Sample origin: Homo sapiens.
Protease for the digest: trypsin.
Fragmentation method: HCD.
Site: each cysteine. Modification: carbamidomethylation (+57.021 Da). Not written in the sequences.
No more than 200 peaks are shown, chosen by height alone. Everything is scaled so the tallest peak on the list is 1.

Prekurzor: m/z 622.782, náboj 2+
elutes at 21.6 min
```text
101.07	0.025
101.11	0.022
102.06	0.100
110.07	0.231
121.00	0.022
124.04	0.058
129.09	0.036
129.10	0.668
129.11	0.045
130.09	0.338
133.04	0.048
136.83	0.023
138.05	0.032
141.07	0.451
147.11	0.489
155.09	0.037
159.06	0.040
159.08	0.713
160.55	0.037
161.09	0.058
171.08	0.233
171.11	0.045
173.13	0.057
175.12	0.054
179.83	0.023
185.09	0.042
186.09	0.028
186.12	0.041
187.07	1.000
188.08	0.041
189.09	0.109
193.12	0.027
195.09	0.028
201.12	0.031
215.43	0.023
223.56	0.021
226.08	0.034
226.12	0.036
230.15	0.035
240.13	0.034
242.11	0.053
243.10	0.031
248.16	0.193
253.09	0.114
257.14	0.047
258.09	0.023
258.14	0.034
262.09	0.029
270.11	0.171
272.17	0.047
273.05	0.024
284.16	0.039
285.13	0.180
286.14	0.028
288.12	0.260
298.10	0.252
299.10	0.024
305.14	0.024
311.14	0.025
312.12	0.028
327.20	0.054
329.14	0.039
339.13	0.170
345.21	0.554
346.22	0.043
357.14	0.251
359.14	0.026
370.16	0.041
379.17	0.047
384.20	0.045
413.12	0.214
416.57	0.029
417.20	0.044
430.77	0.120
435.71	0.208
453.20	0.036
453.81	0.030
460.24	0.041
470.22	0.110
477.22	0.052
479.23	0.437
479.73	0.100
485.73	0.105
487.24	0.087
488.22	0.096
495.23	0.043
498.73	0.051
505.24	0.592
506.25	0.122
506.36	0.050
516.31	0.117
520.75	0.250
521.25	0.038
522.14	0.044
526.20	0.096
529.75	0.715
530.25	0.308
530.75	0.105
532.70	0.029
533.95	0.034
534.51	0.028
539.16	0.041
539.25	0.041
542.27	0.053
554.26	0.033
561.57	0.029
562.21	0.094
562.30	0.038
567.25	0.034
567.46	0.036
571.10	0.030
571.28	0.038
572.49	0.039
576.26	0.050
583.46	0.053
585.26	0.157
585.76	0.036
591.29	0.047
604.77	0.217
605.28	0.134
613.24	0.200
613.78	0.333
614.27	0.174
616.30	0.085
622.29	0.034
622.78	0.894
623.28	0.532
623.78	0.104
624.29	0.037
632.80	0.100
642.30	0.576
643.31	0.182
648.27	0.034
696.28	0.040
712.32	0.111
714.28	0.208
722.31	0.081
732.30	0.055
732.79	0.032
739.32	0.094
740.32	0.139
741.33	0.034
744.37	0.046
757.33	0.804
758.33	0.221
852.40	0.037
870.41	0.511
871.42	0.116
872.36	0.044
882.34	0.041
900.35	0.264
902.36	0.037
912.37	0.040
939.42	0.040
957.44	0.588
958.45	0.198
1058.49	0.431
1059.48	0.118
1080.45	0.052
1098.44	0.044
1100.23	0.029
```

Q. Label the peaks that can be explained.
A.
101.11  imm(K)
102.06  imm(E)
110.07  imm(H)
129.10  y1-H2O+
130.09  y1-NH3+
133.04  imm(C(cam))
147.11  y1+
159.08  a2+
161.09  internal TS-CO
171.08  internal TS-H2O
173.13  internal SL-CO
187.07  b2+
188.08  b2+ 13C
189.09  internal TS
201.12  internal SL
230.15  y2-H2O+
248.16  y2+
253.09  internal DH
258.09  internal CP
270.11  b3-H2O+
288.12  b3+
298.10  internal HC
327.20  y3-H2O+
345.21  y3+
346.22  y3+ 13C
357.14  b4-H2O+
359.14  internal CPT
370.16  y6-H2O++
379.17  y6++
413.12  internal DHC
417.20  internal TSLD
435.71  y7++
470.22  b5-H2O+
479.23  y8++
479.73  y8++ 13C
487.24  y4-H2O+
488.22  y4-NH3+
505.24  y4+
506.25  y4+ 13C
520.75  y9-H2O++
521.25  y9-H2O++ 13C
526.20  internal LDHC
529.75  y9++
530.25  y9++ 13C
585.26  b6-H2O+
613.78  p-H2O++
622.78  p++
623.28  p++ 13C
623.78  p++ 13C2
624.29  p++ 13C3
642.30  y5+
643.31  y5+ 13C
712.32  a7+
722.31  b7-H2O+
739.32  y6-H2O+
740.32  b7+
741.33  b7+ 13C
757.33  y6+
758.33  y6+ 13C
852.40  y7-H2O+
870.41  y7+
871.42  y7+ 13C
882.34  b8-H2O+
900.35  b8+
957.44  y8+
958.45  y8+ 13C
1058.49  y9+
1059.48  y9+ 13C
1080.45  b10-H2O+
1098.44  b10+

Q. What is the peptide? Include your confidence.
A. GETSLDHCPTK [99%]

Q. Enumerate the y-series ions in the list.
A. y1, y2, y3, y4, y5, y6, y7, y8 and y9.

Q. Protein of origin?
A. Dynein axonemal intermediate chain 3 (DNAI3, Q8IWG1), residues 572 to 582.

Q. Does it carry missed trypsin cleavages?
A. Missed cleavages: none.

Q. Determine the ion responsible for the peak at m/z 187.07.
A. The annotation at m/z 187.07 is b2+, which stands for the first 2 residues (GE), charge 1+.